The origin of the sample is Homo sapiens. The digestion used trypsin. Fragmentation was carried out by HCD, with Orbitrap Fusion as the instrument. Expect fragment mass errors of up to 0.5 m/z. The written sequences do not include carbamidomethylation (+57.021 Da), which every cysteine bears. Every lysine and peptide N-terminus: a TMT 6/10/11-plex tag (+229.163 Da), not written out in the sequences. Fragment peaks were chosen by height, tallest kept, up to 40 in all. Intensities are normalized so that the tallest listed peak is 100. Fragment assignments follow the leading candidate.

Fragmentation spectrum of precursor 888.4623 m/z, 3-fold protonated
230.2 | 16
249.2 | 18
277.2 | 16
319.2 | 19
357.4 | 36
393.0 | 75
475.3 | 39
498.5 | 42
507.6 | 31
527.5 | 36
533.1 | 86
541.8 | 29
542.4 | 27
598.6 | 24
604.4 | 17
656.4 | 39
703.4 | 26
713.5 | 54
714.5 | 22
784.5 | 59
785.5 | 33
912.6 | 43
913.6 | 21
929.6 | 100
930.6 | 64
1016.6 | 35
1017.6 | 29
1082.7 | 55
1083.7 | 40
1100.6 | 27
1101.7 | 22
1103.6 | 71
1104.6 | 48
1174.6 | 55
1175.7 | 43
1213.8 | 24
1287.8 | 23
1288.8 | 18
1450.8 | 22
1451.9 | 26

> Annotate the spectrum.
y3 +SGR 319.2
y5 +GV 475.3
y6 +E 604.4
y7 +V 703.4
y9 +PE 929.6
y10 +S 1016.6
y11 +S 1103.6
y12 +A 1174.6
y13 +L 1287.8
y14 +Y 1450.8
b3 +TPV 527.5
b4 +E 656.4
b5 +G 713.5
b5(2+) 357.4
b6 +A 784.5
b6(2+) 393.0
b7 +Q 912.6
b9 +TS 1100.6
b10 +I 1213.8
b9-18 1082.7
b5 M+1 714.5
b6 M+1 785.5
b7 M+1 913.6
y9 M+1 930.6
b9-18 M+1 1083.7
b9 M+1 1101.7
y11 M+1 1104.6
y12 M+1 1175.7
y13 M+1 1288.8

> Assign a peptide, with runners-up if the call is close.
TPVEGAQTSIYLASSPEVEGVSGR
Estimated confidence: 0.99

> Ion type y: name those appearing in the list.
y3, y5, y6, y7, y9, y10, y11, y12, y13 and y14.